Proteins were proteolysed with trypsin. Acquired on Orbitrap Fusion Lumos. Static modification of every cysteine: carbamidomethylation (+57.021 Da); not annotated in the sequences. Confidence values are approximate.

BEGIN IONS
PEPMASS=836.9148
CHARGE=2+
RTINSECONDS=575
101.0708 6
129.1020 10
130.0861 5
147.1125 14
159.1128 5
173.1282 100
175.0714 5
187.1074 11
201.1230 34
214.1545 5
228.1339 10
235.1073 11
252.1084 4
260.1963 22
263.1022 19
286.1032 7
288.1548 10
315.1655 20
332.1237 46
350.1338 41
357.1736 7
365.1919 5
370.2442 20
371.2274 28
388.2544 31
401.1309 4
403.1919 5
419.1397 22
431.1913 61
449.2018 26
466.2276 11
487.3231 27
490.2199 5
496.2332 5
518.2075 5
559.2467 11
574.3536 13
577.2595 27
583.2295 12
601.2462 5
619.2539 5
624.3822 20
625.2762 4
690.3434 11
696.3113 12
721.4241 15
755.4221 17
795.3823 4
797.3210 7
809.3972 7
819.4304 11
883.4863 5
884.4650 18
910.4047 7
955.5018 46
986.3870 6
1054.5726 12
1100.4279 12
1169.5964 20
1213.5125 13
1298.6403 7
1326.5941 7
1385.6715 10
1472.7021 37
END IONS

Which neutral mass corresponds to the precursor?
The calculation (m/z − 1.00728) × 2 returns 1671.815 Da.

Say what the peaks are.
147.1125 [y1+], 260.1963 [y2+], 487.3231 [y4+], 624.3822 [y5+], 755.4221 [y6+], 884.4650 [y7+], 955.5018 [y8+], 1054.5726 [y9+], 1169.5964 [y10+], 1298.6403 [y11+], 1385.6715 [y12+], 1472.7021 [y13+], 201.1230 [b2+], 288.1548 [b3+], 619.2539 [b6+], 129.1020 [y1-H2O+], 130.0861 [y1-NH3+], 357.1736 [b4-H2O+], 601.2462 [b6-H2O+], 173.1282 [a2+], 159.1128 [internal VS-CO], 175.0714 [internal SS], 187.1074 [internal VS], 228.1339 [internal NI], 252.1084 [internal HN], 365.1919 [internal HNI], 419.1397 [internal SSED], 496.2332 [internal MHNI]

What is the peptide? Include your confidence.
TVSSEDVAEMHNILK, probability 99%

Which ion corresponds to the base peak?
m/z 173.1282 is due to a2+, that is, the first 2 residues (TV), charge 1+, minus CO.